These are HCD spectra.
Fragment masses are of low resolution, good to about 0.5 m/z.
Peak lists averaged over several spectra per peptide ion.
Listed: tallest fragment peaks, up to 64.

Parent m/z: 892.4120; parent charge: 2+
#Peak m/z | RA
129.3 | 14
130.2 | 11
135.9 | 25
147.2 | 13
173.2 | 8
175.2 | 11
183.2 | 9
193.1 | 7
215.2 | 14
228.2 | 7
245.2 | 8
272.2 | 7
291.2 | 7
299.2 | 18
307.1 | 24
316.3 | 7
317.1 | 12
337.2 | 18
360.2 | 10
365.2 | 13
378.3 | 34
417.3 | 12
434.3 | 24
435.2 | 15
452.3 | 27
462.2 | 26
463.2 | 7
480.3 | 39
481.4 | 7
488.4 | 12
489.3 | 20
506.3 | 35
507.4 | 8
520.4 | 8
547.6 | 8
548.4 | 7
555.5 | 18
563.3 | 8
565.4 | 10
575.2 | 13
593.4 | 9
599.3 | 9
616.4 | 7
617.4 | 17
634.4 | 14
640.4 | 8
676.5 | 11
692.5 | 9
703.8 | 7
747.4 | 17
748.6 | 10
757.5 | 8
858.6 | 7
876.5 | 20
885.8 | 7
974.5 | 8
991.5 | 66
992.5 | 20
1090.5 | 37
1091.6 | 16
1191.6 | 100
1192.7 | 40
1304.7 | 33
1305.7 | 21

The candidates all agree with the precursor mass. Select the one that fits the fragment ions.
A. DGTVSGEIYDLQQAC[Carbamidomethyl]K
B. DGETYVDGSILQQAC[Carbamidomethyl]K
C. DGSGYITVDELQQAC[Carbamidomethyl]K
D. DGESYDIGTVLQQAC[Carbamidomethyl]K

C: DGSGYITVDELQQAC[Carbamidomethyl]K. Counting the matched b and y ions gives 7 for A, 7 for B, 15 for C and 8 for D.

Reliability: very strong
Fragment annotation:
147.2 y1
173.2 b2
299.2 b4-H2O
307.1 y2
317.1 b4
360.2 y3-H2O
378.3 y3
452.3 a5
462.2 b5-H2O
480.3 b5
481.4 b5 isotope
488.4 y4-H2O
489.3 y4-NH3
506.3 y4
507.4 y4 isotope
593.4 b6
616.4 y5-H2O
634.4 y5
676.5 b7-H2O
747.4 y6
858.6 y7-H2O
876.5 y7
974.5 y8-NH3
991.5 y8
992.5 y8 isotope
1090.5 y9
1091.6 y9 isotope
1191.6 y10
1192.7 y10 isotope
1304.7 y11
1305.7 y11 isotope